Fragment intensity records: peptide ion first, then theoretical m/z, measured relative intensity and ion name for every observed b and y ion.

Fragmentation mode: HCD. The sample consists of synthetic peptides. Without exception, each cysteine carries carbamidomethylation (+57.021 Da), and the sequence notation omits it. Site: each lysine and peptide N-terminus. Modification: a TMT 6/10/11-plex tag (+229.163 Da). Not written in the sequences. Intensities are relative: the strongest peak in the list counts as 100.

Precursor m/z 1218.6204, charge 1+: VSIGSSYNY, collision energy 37
296.124 <3> "y2"
329.239 <62> "b1"
416.271 <100> "b2"
529.355 <26> "b3"
586.376 <36> "b4"
673.408 <31> "b5"
760.440 <22> "b6"
923.504 <5> "b7"
1037.547 <7> "b8"

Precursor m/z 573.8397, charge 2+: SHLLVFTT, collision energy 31
120.066 <3> "y1"
221.113 <11> "y2"
317.202 <2> "b1"
340.718 <100> "b4^2+"
368.182 <2> "y3"
390.252 <58> "b5^2+"
454.261 <29> "b2"
463.787 <6> "b6^2+"
514.311 <3> "b7^2+"
567.345 <52> "b3"
680.429 <59> "b4"
779.498 <42> "b5"
926.566 <9> "b6"

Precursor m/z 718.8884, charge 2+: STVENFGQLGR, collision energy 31
175.119 <50> "y1"
232.140 <12> "y2"
317.202 <45> "b1"
345.224 <11> "y3"
418.250 <43> "b2"
473.283 <9> "y4"
517.318 <50> "b3"
530.305 <24> "y5"
646.361 <80> "b4"
677.373 <37> "y6"
760.404 <100> "b5"
791.416 <82> "y7"
907.472 <47> "b6"
920.458 <57> "y8"
964.494 <63> "b7"
1019.527 <56> "y9"
1092.552 <90> "b8"
1120.575 <89> "y10"
1205.636 <21> "b9"
1262.658 <52> "b10"